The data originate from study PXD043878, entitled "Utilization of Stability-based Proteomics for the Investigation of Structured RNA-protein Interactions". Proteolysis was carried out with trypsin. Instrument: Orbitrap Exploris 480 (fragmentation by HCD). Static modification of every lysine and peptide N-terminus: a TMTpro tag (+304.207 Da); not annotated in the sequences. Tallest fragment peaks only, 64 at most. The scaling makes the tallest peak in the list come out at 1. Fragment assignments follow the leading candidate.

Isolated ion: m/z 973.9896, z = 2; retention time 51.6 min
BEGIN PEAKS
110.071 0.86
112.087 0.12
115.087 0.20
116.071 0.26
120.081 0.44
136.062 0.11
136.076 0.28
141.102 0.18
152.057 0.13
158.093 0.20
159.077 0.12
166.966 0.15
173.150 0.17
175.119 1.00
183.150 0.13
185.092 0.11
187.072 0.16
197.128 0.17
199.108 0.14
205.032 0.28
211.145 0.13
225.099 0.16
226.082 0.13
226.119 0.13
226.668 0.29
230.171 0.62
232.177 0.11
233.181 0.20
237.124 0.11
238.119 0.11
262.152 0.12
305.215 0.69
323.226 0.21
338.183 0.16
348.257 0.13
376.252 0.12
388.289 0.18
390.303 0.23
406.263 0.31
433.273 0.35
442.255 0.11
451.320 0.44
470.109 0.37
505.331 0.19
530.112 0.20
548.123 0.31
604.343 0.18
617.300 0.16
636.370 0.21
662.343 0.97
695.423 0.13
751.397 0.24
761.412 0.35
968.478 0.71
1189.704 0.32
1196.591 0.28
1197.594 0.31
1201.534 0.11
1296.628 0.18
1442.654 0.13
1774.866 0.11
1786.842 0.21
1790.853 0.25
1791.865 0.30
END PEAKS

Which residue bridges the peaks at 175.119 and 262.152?
The residue matching the gap of 87.033 is serine (S), residue mass 87.032.

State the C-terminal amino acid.
Residue: arginine (R).

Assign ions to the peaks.
175.12 is y1+ +R; 262.15 is y2+ +S; 968.48 is y9+; 1196.59 is y11+ +ID; 1442.65 is y13+ +MD; 406.26 is b1+ +T; 505.33 is b2+ +V; 636.37 is b3+ +M; 751.40 is b4+ +D; 158.09 is y1-NH3+; 112.09 is immonium R-NH3; 120.08 is immonium F; 305.22 is cleaved tag; 1197.59 is y11+ iso1

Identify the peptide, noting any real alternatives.
TVMDIDTSGTFNVSR (0.99)

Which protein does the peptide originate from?
Peroxisomal 2,4-dienoyl-CoA reductase [(3E)-enoyl-CoA-producing] (DECR2, Q9NUI1), residues 132 to 146.

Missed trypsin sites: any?
Missed sites: 0.

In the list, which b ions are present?
b1, b2, b3 and b4.